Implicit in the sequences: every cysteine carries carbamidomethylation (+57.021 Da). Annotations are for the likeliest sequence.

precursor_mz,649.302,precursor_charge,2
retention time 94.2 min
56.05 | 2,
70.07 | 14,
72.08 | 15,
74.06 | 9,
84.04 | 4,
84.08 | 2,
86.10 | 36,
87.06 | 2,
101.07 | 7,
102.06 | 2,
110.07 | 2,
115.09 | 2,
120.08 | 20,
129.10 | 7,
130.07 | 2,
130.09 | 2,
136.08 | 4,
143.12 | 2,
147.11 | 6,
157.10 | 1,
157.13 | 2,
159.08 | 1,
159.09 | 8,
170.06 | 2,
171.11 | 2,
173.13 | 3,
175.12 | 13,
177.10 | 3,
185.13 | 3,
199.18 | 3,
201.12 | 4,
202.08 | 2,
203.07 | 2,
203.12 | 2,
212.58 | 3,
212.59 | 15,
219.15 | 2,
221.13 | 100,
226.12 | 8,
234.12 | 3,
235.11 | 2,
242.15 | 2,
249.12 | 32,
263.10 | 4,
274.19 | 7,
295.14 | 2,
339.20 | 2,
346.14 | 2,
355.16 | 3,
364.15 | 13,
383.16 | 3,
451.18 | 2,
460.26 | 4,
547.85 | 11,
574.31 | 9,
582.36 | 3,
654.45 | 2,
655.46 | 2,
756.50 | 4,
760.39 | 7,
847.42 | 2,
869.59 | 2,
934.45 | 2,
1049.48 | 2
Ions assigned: immonium V (72.08) | a1 (74.06) | immonium N (87.06) | immonium F (120.08) | immonium W (159.09) | y1 (175.12) | int DS (203.07) | a2 (221.13) | int FD-CO (235.11) | b2 (249.12) | int FD (263.10) | y2 (274.19) | b3-H2O (346.14) | b3 (364.15) | b4 (451.18) | y3 (460.26) | y4 (574.31) | y5 (760.39) | y6 (847.42) | y7 (934.45) | y8 (1049.48)
Call: TFDSSWNWVR
Certainty: almost certain
Close rivals: none close
Mods: none
Share of listed intensity explained: 58%
Backbone bonds with an ion: 8 of 9
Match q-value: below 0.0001
Taxon: Cryptococcus neoformans
Observed mass: 1296.589 Da
Residues whose order the peaks leave open: T1-F2

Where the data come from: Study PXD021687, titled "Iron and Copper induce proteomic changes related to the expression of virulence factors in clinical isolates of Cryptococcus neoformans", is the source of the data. organism=Cryptococcus neoformans VNI. Cells were broken by bead beating in lysis buffer and the cytoplasmic extract was cleaned on a concentrator gel. Proteins were reduced, alkylated and digested in-gel with trypsin. Label-free nanoLC-MS/MS was run on an EASY-nLC1000 with a Q Exactive HF. Sample details: strain: clinical isolate 2807 (VNI); material: cytoplasmic protein extract of yeast cells; medium: minimal medium. Digestion protease: trypsin. For these measurements the instrument was Q Exactive HF.